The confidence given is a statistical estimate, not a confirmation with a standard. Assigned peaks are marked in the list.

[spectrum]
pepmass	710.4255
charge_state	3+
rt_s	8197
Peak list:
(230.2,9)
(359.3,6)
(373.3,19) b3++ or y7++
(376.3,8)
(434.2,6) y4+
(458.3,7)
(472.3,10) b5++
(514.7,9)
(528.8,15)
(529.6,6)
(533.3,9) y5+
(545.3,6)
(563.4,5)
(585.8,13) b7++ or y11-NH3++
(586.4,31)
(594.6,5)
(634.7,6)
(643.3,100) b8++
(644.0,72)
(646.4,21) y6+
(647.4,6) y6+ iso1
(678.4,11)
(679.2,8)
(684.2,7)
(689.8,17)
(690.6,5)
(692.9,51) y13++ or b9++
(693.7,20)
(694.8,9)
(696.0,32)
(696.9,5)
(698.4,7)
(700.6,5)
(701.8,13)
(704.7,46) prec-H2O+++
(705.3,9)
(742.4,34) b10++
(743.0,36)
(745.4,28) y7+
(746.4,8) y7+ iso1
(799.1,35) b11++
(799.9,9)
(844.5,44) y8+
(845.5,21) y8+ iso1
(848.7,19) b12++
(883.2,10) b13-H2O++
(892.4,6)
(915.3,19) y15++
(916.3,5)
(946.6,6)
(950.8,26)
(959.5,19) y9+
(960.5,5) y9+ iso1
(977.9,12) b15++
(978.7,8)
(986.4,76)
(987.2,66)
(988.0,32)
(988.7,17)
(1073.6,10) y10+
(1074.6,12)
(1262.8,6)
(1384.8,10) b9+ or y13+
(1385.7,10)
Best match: (tmt)-ASK(tmt)PTLNDVVIVSATR - confident
Mods: a TMT 6/10/11-plex tag on the N-terminus and a TMT 6/10/11-plex tag on K3; Share of listed intensity explained: 46%; Backbone bonds with an ion: 10 of 15; From protein: Acetyl-CoA acetyltransferase, mitochondrial (Acat1, P17764); Observed mass: 2128.255 Da; Specificity: one end was not made by the enzyme

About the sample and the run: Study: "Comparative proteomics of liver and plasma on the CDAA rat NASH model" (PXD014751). Biological source: Rattus norvegicus. The sample: strain: Han Wistar (RjHan:WI); time: 12 weeks on diet; diet: CDAA and CSAA animals mixed in one TMT plex. The proteins were cleaved with trypsin. Setup: Orbitrap Fusion Lumos, CID. Fragment masses are of low resolution, good to about 0.5 m/z.